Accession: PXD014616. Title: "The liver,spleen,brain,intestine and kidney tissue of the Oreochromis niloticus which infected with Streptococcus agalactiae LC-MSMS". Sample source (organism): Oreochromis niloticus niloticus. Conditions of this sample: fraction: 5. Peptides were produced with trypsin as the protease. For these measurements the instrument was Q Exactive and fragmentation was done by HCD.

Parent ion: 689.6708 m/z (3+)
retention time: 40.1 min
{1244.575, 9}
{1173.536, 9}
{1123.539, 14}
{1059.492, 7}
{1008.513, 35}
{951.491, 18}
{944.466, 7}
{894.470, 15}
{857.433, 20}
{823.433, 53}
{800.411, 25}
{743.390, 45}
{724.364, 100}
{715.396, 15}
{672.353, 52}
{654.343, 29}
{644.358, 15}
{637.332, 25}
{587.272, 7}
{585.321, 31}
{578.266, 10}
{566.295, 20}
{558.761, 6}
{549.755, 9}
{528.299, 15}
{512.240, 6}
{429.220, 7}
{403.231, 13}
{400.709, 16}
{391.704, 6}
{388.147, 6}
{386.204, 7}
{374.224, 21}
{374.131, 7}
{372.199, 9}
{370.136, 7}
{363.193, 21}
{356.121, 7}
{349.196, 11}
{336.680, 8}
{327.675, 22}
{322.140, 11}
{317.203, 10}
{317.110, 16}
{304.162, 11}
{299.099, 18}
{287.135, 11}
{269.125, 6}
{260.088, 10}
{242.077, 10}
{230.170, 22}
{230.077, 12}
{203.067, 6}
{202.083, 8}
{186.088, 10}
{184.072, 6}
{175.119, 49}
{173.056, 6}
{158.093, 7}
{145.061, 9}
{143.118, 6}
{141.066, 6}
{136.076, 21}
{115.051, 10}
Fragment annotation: internal-GG at 115.051, immonium Y at 136.076, internal-GS at 145.061, y1-NH3 at 158.093, internal-DG at 173.056, y1 at 175.119, internal-GGS-H2O at 184.072, internal-AGG at 186.088, internal-GGS at 202.083, internal-SD at 203.067, internal-DGG at 230.077, tag ion at 230.170, internal-GSD-H2O at 242.077, internal-GSD at 260.088, internal-GPGG at 269.125, y2-NH3 at 287.135, y2 at 304.162, internal-GGSD at 317.110, b1 at 317.203, internal-SAY at 322.140, b2 at 374.224, y3-NH3 at 386.204, y3 at 403.231, b4 at 528.299, y4 at 566.295, b5 at 585.321, y5 at 637.332, a6 at 644.358, b6-H2O at 654.343, b6 at 672.353, a7 at 715.396, y6 at 724.364, b7 at 743.390, b8 at 800.411, y7 at 823.433, b9 at 857.433, y8 at 894.470, b10 at 944.466, y9 at 951.491, y10 at 1008.513, b11 at 1059.492, y11 at 1123.539, b13 at 1173.536, b14 at 1244.575
ID: [TMT6plex]-SGPGGSAGGSDGGAVSAYVER
Reliability: very high, 99%
Close rivals: nothing close
Molecular formula: C82[13C]4H136N25[15N]O33
Monoisotopic mass: 2065.9868 Da
Error: +1.8 ppm
Share of listed intensity explained: 81%
Backbone bonds with an ion: 19 of 20
Source protein: Adenylyl cyclase-associated protein (CAP1, I3K7S3)
Residues: 22-42
Taxon: Oreochromis niloticus
Termini: one end was not made by the enzyme
Order taken from the database: P3-G4